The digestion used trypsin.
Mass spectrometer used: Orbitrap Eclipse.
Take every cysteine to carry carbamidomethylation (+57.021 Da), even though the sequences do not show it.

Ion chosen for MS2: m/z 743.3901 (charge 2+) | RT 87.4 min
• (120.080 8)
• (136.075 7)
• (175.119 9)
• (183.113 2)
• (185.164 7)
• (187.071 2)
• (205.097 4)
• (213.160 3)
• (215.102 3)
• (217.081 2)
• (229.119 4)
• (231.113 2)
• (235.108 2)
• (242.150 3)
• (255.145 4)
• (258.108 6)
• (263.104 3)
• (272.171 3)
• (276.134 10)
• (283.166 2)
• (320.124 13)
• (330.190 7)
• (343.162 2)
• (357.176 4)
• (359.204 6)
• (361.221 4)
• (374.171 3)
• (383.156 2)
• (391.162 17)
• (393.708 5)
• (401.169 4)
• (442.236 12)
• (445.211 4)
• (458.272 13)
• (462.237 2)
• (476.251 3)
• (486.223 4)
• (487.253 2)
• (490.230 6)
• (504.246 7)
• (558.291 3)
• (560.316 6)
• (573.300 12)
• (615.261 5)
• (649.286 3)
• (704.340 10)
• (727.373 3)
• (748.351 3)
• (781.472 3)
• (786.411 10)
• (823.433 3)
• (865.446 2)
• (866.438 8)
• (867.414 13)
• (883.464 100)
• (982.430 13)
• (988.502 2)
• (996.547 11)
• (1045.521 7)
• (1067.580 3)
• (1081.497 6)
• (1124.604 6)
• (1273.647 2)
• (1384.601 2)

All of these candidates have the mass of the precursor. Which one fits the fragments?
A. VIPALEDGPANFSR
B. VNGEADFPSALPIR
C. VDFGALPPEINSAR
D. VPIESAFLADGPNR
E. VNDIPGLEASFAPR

Candidate C.

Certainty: 99%
Identified fragments:
  175.119 y1
  560.316 y5
  786.411 y7
  393.708 y7^2
  883.464 y8
  442.236 y8^2
  996.547 y9
  1067.580 y10
  1124.604 y11
  215.102 b2
  490.230 b5
  865.446 y8-H2O
  866.438 y8-NH3
  462.237 a5
  205.097 int(FG)
  235.108 int(DF-CO)
  242.150 int(GAL)
  263.104 int(DF)
  276.134 int(FGA)
  320.124 int(DFG)
  391.162 int(DFGA)
  120.080 immonium F
Probably mixed in: AGEVEYVPSSEVDYMDVSPR, charge 3, m/z 743.67; its peaks: b3 258.108, y2 272.171, b4 357.176, y3 359.204, y4 458.272, b5 486.223, y5 573.300, b6 649.286, y6 704.340, b7 748.351, y8 982.430, y9 1081.497, y12 1384.601